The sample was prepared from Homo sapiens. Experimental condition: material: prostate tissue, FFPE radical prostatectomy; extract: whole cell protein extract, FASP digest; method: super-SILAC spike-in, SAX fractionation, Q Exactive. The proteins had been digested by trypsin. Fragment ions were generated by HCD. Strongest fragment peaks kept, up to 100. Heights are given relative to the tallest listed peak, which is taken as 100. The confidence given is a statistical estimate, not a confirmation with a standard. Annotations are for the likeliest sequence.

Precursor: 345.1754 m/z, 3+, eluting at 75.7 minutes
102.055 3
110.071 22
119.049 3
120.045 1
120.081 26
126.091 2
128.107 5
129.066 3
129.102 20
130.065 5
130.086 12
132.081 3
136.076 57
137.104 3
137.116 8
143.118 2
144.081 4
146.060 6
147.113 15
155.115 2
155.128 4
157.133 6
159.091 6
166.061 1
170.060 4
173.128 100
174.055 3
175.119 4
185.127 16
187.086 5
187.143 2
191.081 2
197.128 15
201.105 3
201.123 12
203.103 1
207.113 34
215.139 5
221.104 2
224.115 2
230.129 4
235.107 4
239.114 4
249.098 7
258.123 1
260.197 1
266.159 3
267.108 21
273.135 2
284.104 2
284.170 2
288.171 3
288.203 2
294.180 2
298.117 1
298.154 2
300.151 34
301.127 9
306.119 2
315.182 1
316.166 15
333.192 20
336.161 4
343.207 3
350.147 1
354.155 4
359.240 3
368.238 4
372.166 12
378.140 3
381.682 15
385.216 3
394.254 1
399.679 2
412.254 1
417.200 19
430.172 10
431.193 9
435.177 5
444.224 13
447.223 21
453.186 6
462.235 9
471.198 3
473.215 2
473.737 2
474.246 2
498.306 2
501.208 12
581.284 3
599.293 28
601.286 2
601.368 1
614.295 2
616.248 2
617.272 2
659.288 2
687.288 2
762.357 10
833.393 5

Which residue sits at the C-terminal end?
Residue: lysine (K).

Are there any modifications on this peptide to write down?
No, none.

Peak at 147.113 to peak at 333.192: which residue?
Subtraction gives 186.079, which matches the residue mass of tryptophan (W) (186.079).

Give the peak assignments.
147.113 -> y_1+, 333.192 -> y_2+, 462.235 -> y_3+, 599.293 -> y_4+, 300.151 -> y_4++, 762.357 -> y_5+, 381.682 -> y_5++, 833.393 -> y_6+, 417.200 -> y_6++, 201.123 -> b_2+, 129.102 -> y_1-H2O+, 130.086 -> y_1-NH3+, 315.182 -> y_2-H2O+, 316.166 -> y_2-NH3+, 444.224 -> y_3-H2O+, 581.284 -> y_4-H2O+, 173.128 -> a_2+, 157.133 -> int(LA-CO), 185.127 -> int(LA), 207.113 -> int(AY-CO), 235.107 -> int(AY), 239.114 -> int(HE-CO), 249.098 -> int(HE-H2O), 267.108 -> int(HE), 273.135 -> int(YH-CO), 301.127 -> int(YH), 372.166 -> int(AYH), 430.172 -> int(YHE), 435.177 -> int(HEW-H2O), 453.186 -> int(HEW), 501.208 -> int(AYHE), 616.248 -> int(YHEW), 102.055 -> imm E, 110.071 -> imm H, 136.076 -> imm Y, 159.091 -> imm W

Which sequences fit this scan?
SLAYHEWK, confident

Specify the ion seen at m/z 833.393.
The ion y_6+ gives the peak at m/z 833.393; it corresponds to the last 6 residues (AYHEWK), charge 1+.